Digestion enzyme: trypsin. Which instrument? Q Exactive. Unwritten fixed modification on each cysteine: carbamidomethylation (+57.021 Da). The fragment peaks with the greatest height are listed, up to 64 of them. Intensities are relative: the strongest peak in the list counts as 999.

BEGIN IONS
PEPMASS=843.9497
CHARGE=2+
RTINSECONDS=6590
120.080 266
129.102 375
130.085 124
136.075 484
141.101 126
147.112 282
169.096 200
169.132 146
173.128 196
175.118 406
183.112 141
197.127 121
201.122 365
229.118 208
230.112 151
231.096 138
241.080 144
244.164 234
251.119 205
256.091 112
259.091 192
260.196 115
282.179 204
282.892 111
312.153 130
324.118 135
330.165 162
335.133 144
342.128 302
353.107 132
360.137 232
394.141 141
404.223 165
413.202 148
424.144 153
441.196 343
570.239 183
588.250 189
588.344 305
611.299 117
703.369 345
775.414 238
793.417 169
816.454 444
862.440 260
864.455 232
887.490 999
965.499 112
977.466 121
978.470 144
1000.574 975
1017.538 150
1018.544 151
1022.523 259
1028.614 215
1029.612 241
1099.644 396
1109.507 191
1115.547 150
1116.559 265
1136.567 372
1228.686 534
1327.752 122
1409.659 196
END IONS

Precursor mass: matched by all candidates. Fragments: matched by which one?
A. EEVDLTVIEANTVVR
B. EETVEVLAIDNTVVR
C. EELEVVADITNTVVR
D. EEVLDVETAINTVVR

B
Per candidate, the matched b and y ions number 4 for A, 12 for B, 3 for C and 3 for D.

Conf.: high
Fragment annotation: 175.118: y1 | 588.344: y5 | 703.369: y6 | 816.454: y7 | 887.490: y8 | 1000.574: y9 | 1099.644: y10 | 1228.686: y11 | 1327.752: y12 | 259.091: b2 | 360.137: b3 | 588.250: b5 | 241.080: b2-H2O | 342.128: b3-H2O | 441.196: b4-H2O | 570.239: b5-H2O | 231.096: a2 | 173.128: internal-TV-CO | 183.112: internal-TV-H2O | 201.122: internal-TV | 229.118: internal-VE | 312.153: internal-ETV-H2O | 330.165: internal-ETV